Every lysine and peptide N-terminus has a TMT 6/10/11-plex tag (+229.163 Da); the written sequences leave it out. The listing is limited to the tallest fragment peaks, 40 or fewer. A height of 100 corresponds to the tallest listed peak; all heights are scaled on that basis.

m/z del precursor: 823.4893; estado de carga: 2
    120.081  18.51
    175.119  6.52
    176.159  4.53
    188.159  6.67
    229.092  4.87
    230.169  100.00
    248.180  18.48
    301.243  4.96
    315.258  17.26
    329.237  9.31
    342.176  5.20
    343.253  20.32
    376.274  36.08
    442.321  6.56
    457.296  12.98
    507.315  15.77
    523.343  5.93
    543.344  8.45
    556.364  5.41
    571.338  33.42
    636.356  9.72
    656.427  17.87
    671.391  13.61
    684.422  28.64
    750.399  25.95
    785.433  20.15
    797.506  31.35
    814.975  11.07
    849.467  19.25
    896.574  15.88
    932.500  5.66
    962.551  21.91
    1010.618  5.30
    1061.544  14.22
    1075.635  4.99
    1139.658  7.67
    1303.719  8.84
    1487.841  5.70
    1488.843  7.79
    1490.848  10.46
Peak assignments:
376.274	y1 +K
507.315	y2 +M
636.356	y3 +E
750.399	y4 +N
849.467	y5 +V
962.551	y6 +L
1075.635	y7 +I
1303.719	y9 +NN
343.253	b1 +I
457.296	b2 +N
571.338	b3 +N
684.422	b4 +I
797.506	b5 +L
896.574	b6 +V
1010.618	b7 +N
1139.658	b8 +E
315.258	a1
543.344	a3
656.427	a4
814.975	precursor-NH3++
229.092	int. NN
342.176	int. NNI
230.169	tag ion
Potential peptides:
- INNILVNEMK: 0.99
Modified residues: only the fixed ones
Calculated mass: 1644.9639 Da
Matched intensity: 74%
Bond coverage: 9 of 9
Source protein: Inhibitor of nuclear factor kappa-B kinase subunit beta (IKKbeta, Q9VEZ5)
Protein's organism: Drosophila melanogaster
Neutral mass: 1644.964 Da

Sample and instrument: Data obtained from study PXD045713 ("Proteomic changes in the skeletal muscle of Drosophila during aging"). Species sampled: Drosophila melanogaster. The sample: run type: fraction series; strain: w1118; material: thorax (skeletal muscle), male; mixed conditions: age 1 week and 8 weeks; fraction: 4. The proteins underwent trypsin digestion. Peptides were fragmented with HCD and the spectra were recorded on Orbitrap Fusion.